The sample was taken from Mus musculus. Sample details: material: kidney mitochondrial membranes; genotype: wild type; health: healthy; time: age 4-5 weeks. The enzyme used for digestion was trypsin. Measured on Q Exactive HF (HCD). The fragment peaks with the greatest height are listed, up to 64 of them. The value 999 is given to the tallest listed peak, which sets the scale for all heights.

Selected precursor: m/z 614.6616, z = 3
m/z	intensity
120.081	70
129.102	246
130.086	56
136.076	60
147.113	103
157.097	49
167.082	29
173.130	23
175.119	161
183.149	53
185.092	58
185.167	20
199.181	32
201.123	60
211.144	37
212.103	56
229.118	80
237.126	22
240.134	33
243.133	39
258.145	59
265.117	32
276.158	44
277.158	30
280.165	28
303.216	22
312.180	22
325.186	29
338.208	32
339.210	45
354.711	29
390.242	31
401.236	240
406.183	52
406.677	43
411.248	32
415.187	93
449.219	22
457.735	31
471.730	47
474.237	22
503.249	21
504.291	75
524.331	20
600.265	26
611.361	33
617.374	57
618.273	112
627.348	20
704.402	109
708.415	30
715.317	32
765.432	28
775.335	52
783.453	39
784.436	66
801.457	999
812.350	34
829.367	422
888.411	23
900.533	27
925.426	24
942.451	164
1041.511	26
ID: no reliable match
Observed mass: 1840.963 Da